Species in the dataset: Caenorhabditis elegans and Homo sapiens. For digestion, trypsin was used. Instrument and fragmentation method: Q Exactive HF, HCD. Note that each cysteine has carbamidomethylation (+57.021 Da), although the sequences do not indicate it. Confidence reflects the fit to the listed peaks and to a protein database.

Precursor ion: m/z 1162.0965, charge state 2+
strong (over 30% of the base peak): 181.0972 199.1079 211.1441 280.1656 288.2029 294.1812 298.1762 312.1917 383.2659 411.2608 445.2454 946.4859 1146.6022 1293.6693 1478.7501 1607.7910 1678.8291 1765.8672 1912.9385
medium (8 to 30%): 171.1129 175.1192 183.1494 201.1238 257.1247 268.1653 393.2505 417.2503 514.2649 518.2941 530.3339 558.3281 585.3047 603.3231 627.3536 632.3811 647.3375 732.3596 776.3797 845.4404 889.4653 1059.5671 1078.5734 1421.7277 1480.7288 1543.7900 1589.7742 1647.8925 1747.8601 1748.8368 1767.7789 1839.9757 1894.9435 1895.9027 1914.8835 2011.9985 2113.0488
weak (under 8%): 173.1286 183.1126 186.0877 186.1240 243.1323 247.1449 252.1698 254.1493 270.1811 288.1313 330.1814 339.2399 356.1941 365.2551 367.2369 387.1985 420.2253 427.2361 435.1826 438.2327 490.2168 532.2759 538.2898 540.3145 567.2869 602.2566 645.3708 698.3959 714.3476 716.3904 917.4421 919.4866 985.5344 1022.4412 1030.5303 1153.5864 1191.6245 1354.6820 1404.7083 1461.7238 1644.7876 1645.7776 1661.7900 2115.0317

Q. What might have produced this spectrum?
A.
1. IPTVFSAEGQFSLGLEETELR - 0.99

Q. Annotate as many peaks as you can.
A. 171.1129: internal-LG; 173.1286: internal-TV-CO; 175.1192: y1; 181.0972: internal-PT-H2O; 183.1126: internal-TV-H2O; 183.1494: a2; 186.0877: internal-GQ; 199.1079: internal-PT; 201.1238: internal-TV; 211.1441: b2; 243.1323: internal-LE; 247.1449: internal-VF; 280.1656: internal-PTV-H2O; 288.2029: y2; 294.1812: b3-H2O; 298.1762: internal-PTV; 312.1917: b3; 383.2659: a4; 393.2505: b4-H2O; 411.2608: b4; 417.2503: y3; 445.2454: internal-PTVF; 518.2941: y4; 530.3339: a5; 532.2759: internal-PTVFS; 540.3145: b5-H2O; 558.3281: b5; 627.3536: b6-H2O; 647.3375: y5; 776.3797: y6; 845.4404: b8; 889.4653: y7; 946.4859: y8; 1030.5303: b10; 1059.5671: y9; 1146.6022: y10; 1153.5864: prec-NH3^2+; 1293.6693: y11; 1404.7083: y12-NH3; 1421.7277: y12; 1461.7238: y13-NH3; 1478.7501: y13; 1589.7742: y14-H2O; 1607.7910: y14; 1661.7900: y15-NH3; 1678.8291: y15; 1747.8601: y16-H2O; 1748.8368: y16-NH3; 1765.8672: y16; 1895.9027: y17-NH3; 1912.9385: y17; 2011.9985: y18; 2113.0488: y19

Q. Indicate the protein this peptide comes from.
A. Vitellogenin-1 (vit-1, P55155, Caenorhabditis elegans), residues 850 to 870.